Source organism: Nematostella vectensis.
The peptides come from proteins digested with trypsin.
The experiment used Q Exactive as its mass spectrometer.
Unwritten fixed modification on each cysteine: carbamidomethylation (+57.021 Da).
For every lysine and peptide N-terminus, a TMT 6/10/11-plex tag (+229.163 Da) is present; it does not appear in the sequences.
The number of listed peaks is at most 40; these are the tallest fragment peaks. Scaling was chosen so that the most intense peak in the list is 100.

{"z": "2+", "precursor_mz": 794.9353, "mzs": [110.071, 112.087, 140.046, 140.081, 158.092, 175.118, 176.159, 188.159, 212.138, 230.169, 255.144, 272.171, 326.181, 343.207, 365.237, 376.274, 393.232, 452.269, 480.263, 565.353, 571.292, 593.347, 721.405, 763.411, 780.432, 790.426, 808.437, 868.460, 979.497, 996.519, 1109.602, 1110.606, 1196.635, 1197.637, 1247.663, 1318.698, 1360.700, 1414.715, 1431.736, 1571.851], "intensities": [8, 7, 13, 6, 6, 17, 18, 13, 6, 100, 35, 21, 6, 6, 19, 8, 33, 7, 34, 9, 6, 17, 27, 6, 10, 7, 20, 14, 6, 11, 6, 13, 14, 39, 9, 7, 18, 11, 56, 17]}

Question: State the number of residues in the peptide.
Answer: 13 amino acid residues.

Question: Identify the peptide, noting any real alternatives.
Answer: YSIQSPLGGNAPR
Posterior probability: 0.99

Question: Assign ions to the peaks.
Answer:
112.087: Imm-R-NH3
158.092: y1-NH3+
175.118: y1+
230.169: tag ion
255.144: y2-NH3+
272.171: y2+
326.181: y3-NH3+
343.207: y3+
365.237: a1+
393.232: b1+
452.269: a2+
480.263: b2+
565.353: a3+
571.292: y6+
593.347: b3+
721.405: b4+
790.426: b5-H2O+
808.437: b5+
868.460: y9+
979.497: y10-NH3+
996.519: y10+
1109.602: y11+
1196.635: y12+

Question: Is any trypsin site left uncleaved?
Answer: None were missed.